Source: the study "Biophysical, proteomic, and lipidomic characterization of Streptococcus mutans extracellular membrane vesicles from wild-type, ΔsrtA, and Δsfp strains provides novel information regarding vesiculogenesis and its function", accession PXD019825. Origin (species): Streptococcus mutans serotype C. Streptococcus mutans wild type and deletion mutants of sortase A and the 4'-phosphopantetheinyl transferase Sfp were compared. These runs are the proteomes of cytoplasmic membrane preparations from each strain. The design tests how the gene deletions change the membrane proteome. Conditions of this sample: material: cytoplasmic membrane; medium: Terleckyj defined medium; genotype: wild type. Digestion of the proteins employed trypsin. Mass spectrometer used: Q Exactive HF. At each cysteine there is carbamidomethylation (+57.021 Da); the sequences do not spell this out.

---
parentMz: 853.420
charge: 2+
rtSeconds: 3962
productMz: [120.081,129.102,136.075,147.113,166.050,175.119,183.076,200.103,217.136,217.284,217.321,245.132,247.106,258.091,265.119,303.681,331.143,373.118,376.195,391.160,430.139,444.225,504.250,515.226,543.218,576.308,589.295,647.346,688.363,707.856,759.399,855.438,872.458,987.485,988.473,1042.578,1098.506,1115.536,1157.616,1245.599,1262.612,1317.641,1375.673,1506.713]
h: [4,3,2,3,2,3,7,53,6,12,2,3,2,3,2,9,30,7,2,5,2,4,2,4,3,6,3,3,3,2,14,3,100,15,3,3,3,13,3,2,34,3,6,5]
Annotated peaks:
| m/z | ion |
|---|---|
| 175.119 | y1 |
| 376.195 | y3 |
| 576.308 | y5 |
| 647.346 | y6 |
| 872.458 | y8 |
| 987.485 | y9 |
| 1115.536 | y10 |
| 1262.612 | y11 |
| 200.103 | b2 |
| 331.143 | b3 |
| 444.225 | b4 |
| 855.438 | y8-NH3 |
| 1098.506 | y10-NH3 |
| 183.076 | b2-NH3 |
| 217.136 | int. MI-CO |
| 245.132 | int. MI |
| 391.160 | int. FQD |
| 120.081 | imm(F) |
Sequence: AQMIFQDPQASLNSR
ID confidence: high, 99%
Calculated mass: 1704.8254 Da | Cleavages seen: 10 of 14 | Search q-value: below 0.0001 | Protein: Oligopeptide transport ATP-binding protein OppF (oppF, P72479) | Position in protein: 92-106 | Taxon: Streptococcus mutans | Measured neutral mass: 1704.825 Da